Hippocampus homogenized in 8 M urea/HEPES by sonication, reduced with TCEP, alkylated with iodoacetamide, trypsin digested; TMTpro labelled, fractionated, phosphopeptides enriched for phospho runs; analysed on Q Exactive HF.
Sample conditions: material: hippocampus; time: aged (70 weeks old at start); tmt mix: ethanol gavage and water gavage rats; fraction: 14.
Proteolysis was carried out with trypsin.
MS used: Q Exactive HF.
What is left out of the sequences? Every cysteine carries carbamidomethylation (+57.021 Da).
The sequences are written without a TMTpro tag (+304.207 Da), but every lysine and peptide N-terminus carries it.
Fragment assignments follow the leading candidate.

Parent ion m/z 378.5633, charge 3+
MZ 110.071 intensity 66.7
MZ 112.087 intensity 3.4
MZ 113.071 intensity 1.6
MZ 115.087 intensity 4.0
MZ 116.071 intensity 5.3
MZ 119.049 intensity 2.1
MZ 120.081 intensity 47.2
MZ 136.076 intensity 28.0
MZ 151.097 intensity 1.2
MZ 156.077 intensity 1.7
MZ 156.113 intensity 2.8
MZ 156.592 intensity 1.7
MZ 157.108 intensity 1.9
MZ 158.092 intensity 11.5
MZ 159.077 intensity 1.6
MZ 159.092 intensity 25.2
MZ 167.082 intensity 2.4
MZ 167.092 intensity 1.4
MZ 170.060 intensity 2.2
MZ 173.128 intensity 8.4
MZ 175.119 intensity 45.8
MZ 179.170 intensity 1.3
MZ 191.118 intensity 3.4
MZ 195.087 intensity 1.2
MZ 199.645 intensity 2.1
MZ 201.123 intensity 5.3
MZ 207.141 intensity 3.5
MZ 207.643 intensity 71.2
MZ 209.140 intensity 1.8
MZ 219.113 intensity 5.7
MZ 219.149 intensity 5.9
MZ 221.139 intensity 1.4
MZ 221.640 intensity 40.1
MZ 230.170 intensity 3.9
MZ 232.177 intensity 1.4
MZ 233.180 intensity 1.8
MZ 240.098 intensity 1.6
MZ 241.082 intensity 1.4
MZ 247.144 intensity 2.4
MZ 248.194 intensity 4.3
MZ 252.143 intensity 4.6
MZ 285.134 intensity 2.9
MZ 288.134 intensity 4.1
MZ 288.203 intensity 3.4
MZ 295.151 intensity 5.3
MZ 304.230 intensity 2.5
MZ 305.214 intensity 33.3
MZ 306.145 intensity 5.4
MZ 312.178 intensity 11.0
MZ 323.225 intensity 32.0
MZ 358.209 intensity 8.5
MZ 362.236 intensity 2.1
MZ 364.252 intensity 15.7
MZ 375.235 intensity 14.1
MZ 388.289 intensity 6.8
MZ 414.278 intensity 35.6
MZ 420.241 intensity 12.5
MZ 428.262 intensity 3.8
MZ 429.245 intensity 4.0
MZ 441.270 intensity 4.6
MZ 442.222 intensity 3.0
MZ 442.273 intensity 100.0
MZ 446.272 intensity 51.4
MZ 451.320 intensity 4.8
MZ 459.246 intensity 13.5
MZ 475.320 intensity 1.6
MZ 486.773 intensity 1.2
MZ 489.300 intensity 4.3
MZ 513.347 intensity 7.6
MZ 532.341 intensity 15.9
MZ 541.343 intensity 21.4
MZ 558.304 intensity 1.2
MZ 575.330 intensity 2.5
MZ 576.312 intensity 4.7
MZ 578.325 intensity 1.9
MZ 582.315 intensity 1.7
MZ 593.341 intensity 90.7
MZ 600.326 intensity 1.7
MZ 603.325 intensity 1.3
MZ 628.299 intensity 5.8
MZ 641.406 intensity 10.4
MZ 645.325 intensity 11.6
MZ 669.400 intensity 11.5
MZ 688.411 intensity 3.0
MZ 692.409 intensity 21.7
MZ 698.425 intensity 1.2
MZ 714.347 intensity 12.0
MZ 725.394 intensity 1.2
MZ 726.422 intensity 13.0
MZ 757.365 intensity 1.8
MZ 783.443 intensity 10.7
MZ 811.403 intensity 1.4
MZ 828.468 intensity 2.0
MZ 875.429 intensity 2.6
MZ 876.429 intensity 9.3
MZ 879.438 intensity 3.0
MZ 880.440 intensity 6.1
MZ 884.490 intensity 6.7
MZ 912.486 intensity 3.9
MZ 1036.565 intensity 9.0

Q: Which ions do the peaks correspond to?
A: 175.119 y1, 288.203 y2, 375.235 y3, 446.272 y4, 593.341 y5, 692.409 y6, 442.273 b1, 221.640 b1(2+), 541.343 b2, 688.411 b3, 157.108 y1-H2O, 158.092 y1-NH3, 358.209 y3-NH3, 428.262 y4-H2O, 429.245 y4-NH3, 575.330 y5-H2O, 576.312 y5-NH3, 828.468 b5-H2O, 414.278 a1, 513.347 a2, 159.077 AS internal, 173.128 SL-CO internal, 191.118 FA-CO internal, 201.123 SL internal, 219.113 FA internal, 219.149 VF-CO internal, 247.144 VF internal, 288.134 FAS-H2O internal, 306.145 FAS internal, 110.071 Imm-H, 112.087 Imm-R-NH3, 120.081 Imm-F, 305.214 intact tag

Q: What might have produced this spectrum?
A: HVFASLR
Match confidence: almost certain

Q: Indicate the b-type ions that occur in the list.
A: b1, b2 and b3.

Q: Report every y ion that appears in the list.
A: y1, y2, y3, y4, y5 and y6.

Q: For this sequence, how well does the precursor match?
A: Calculation gives m/z 378.5632, hence an error of +0.3 ppm.

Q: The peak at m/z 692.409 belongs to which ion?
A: Ion y6 is the peak at m/z 692.409: the last 6 residues (VFASLR), charge 1+.